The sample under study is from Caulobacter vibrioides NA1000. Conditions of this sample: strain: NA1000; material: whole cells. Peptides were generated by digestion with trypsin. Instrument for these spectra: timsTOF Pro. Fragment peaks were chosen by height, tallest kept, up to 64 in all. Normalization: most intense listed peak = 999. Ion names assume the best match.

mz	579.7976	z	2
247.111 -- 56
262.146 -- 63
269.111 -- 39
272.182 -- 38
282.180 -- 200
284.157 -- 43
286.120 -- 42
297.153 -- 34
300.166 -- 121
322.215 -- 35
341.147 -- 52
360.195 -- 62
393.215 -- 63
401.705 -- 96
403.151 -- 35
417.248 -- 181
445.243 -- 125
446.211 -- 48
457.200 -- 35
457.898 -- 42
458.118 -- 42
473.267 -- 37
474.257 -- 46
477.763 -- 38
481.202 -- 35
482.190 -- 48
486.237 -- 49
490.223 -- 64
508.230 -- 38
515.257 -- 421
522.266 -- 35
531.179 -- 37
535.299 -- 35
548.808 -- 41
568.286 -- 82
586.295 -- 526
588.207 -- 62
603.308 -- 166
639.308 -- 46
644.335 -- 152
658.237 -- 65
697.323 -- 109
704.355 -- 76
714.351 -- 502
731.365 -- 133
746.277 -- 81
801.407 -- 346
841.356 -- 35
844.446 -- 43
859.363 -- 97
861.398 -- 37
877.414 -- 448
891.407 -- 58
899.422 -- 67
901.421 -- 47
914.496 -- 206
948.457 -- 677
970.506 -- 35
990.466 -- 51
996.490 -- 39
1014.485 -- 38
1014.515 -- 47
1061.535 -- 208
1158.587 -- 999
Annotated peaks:
515.257	y4+
586.295	y5+ +A
714.351	y6+ +Q
877.414	y7+ +Y
948.457	y8+ +A
1061.535	y9+ +I
282.180	b3+ +PIA
445.243	b4+ +Y
644.335	b6+ +QA
568.286	y5-H2O+
697.323	y6-NH3+
522.266	y9-H2O++
417.248	a4+
1158.587	p+
297.153	internal QAP
341.147	internal PQD
Rank 1: PIAYQAPQDR
Confidence in the match: near certain
PTMs: none
Formula: C51H79N15O16
Monoisotopic mass: 1157.5829 Da
Precursor error: -2.0 ppm
Cleavages seen: 6 of 9
From protein: SCO1/SenC family protein (CCNA_03618, A0A0H3CC20)
Precursor neutral mass: 1157.581 Da
Termini: one end was not made by the enzyme
Order not shown by the fragments: P7-R10